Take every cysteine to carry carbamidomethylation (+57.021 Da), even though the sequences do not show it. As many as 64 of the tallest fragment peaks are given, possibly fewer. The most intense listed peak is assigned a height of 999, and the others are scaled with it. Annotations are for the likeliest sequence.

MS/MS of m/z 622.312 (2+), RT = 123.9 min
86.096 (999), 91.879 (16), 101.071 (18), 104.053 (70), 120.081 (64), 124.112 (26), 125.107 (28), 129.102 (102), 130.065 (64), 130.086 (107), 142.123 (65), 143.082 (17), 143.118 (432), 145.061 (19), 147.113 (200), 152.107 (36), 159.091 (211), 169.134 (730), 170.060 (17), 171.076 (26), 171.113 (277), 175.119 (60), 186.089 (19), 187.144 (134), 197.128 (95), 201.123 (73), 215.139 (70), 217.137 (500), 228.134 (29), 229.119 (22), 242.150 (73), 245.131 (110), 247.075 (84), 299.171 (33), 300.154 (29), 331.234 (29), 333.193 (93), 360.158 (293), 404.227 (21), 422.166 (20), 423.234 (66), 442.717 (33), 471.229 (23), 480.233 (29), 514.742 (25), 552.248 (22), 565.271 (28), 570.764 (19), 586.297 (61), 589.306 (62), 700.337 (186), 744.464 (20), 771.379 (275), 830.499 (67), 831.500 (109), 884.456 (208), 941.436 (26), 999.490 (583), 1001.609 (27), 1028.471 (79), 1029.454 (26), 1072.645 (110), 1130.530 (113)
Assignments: imm L/I 86.096, y8 999.490, a2 217.137, b3 360.158, y6 771.379, y7 884.456, y5 700.337, y9 1130.530, b2 245.131, int. MD 247.075, int. DL-CO 201.123, imm M 104.053, y3 423.234, imm F 120.081, y4 586.297, y1 175.119, int. DLA 300.154, int. DL 229.119, int. AN 186.089
Leading candidate: LMDLANYFTR (confidence 0.99)
Modifications: none | Matched intensity: 51% | Species: Caenorhabditis elegans | Precursor neutral mass: 1242.609 Da | Order taken from the database: F8-T9
Likely co-fragmented peptide: AVAGLSLDAILAK (2+, m/z 621.38): y1 147.113, b2 171.113, b3 242.150, b4 299.171, y3 331.234, y8 830.499

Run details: Biological source: Caenorhabditis elegans. Sample details: material: whole animals, neuronal proteins labelled by TurboID; genotype: pkc-1(nj3) loss of function; pan-neuronal TurboID; time: young adult; extract: streptavidin-enriched proteins, total peptides. The peptides come from proteins digested with trypsin. Spectra were acquired by HCD fragmentation; the instrument was Q Exactive HF.